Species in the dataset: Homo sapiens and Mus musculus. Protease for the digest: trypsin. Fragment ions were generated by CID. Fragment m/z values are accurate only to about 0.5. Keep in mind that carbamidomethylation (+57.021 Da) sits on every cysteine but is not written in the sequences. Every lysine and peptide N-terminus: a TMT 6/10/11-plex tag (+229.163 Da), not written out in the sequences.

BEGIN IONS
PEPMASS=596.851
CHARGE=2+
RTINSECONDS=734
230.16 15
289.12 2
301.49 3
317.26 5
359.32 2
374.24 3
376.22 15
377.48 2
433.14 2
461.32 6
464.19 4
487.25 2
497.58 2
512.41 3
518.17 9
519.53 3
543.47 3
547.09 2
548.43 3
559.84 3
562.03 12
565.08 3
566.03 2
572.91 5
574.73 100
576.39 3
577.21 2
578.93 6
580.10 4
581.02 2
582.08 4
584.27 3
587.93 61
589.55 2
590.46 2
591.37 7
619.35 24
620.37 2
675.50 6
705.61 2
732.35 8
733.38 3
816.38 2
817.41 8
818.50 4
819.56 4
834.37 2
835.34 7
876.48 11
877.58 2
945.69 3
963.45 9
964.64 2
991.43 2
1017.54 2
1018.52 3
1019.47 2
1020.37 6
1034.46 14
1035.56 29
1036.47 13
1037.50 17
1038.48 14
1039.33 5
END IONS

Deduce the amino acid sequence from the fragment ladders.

The precursor is at m/z 596.851, its charge is 2+, and its neutral mass is 1191.687 Da.

y ladder, starting at 19.018 for water plus a proton, read from the C-terminus:
y1 376.22: +357.20 = K(+229.16)
y3 574.73: +198.51 = a gap (could be P + T, or V + V, in either order)
y4 675.50: +100.77 = T
y5 732.35: +56.85 = G
y6 819.56: +87.21 = S
y7 876.48: +56.92 = G
From the final y ion to the whole peptide (MH+): 316.21 = S with the terminal +229.16

The b ions, taken from the N-terminus, build up from a proton (1.007):
b1 317.26: +316.25 = S with the terminal +229.16
b2 374.24: +56.98 = G
b3 461.32: +87.08 = S
b4 518.17: +56.85 = G
b5 619.35: +101.18 = T
b7 817.41: +198.06 = a gap (could be P + T, or V + V, in either order)
The gap from the last b ion to the whole peptide (MH+, less water) is 357.27, which corresponds to K(+229.16)

Sequence with mass gaps: SGSGT[198.06 Da]K.

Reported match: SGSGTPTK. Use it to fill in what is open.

PT accounts for the 198.06 gap (calc. 198.100).
Calculated mass 1191.686 Da; observed 1191.687 Da.

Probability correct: 0.99
Ions assigned: {"376.22": "y1", "574.73": "y3", "675.50": "y4", "732.35": "y5", "819.56": "y6", "876.48": "y7", "317.26": "b1", "374.24": "b2", "461.32": "b3", "518.17": "b4", "619.35": "b5", "817.41": "b7", "289.12": "a1", "591.37": "a5", "587.93": "parent-H2O(2+)", "620.37": "b5+i", "733.38": "y5+i", "818.50": "b7+i", "877.58": "y7+i"}